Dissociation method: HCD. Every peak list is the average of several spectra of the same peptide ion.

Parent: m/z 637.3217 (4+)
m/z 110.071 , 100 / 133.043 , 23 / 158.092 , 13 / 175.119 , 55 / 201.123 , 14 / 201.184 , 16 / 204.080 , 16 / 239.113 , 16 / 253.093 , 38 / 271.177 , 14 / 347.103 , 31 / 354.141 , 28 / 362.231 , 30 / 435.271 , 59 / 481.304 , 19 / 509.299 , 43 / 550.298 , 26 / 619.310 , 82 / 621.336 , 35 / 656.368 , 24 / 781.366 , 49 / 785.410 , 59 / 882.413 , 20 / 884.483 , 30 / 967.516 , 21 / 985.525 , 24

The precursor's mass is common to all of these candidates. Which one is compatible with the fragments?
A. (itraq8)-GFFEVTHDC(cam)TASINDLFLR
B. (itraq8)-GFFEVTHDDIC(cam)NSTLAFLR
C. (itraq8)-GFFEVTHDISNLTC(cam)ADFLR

Option C. Counting the matched b and y ions gives 10 for A, 10 for B and 13 for C.

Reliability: very high
Matched peaks:
175.119: y1 +R
435.271: y3 +FL
550.298: y4 +D
621.336: y5 +A
781.366: y6 +C(cam)
882.413: y7 +T
362.231: b1 +(itraq8)-G
509.299: b2 +F
656.368: b3 +F
785.410: b4 +E
884.483: b5 +V
985.525: b6 +T
619.310: b8++ +HD
158.092: y1-NH3
271.177: y2-NH3
967.516: b6-H2O
481.304: a2
201.123: int. VT
239.113: int. TH
253.093: int. HD
347.103: int. C(cam)AD
354.141: int. THD
110.071: immonium H
133.043: immonium C(cam)